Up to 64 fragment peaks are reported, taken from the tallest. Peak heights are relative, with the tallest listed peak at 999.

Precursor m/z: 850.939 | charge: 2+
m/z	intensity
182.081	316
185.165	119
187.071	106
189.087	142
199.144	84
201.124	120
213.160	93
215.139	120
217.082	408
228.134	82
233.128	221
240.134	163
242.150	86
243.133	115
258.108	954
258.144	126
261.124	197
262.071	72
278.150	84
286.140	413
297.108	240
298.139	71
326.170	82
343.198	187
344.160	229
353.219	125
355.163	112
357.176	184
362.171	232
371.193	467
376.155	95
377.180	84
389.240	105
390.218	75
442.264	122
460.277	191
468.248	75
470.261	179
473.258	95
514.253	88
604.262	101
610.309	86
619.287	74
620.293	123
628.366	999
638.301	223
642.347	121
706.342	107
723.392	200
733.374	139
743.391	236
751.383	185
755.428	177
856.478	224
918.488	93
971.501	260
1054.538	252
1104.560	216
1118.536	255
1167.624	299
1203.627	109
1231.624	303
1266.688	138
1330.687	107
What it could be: {"GAEIVIM[Oxidation]DIDPAALEK": "99%"}
Monoisotopic mass: 1699.8702 Da
Intensity explained: 49%
Cleavages seen: 10 of 15
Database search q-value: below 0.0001
Protein match: Oxidoreductase, short-chain dehydrogenase/reductase family (CT1774, Q8KBL2)
Protein positions: 469-484
Protein's organism: Chlorobaculum tepidum
Observed mass: 1699.863 Da
Residues the ladder does not order: G1-E3, P11-A12, L14-K16
Identified fragments:
182.081	316	?
185.165	119	?
187.071	106	?
189.087	142	?
199.144	84	?
201.124	120	?
213.160	93	?
215.139	120	?
217.082	408	?
228.134	82	?
233.128	221	?
240.134	163	int PAA
242.150	86	?
243.133	115	?
258.108	954	b3
258.144	126	y2-H2O
261.124	197	?
262.071	72	?
278.150	84	?
286.140	413	?
297.108	240	?
298.139	71	?
326.170	82	int IDP
343.198	187	a4
344.160	229	?
353.219	125	int PAAL
355.163	112	int DPAA
357.176	184	?
362.171	232	?
371.193	467	b4
376.155	95	int IM[Oxidation]D
377.180	84	?
389.240	105	y3
390.218	75	?
442.264	122	y4-H2O
460.277	191	y4
468.248	75	?
470.261	179	b5
473.258	95	?
514.253	88	?
604.262	101	?
610.309	86	?
619.287	74	?
620.293	123	?
628.366	999	y6
638.301	223	?
642.347	121	?
706.342	107	?
723.392	200	?
733.374	139	?
743.391	236	y7
751.383	185	?
755.428	177	?
856.478	224	y8
918.488	93	?
971.501	260	y9
1054.538	252	y10-CH4SO
1104.560	216	?
1118.536	255	y10
1167.624	299	y11-CH4SO
1203.627	109	?
1231.624	303	y11
1266.688	138	y12-CH4SO
1330.687	107	y12
Likely also present: VADIDKIYGEVVTDY [z=2] - y1 182.081, b3 286.140, y2 297.108, b5 514.253, b6 642.347, b7 755.428, b8 918.488, b10 1104.560, b11 1203.627

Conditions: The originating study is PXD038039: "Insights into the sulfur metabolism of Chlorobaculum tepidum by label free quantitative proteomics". Organism(s): Chlorobaculum tepidum TLS. Conditions of this sample: material: whole cell lysate; time: 20 hours post incubation. Enzyme: trypsin. The method of fragmentation was HCD.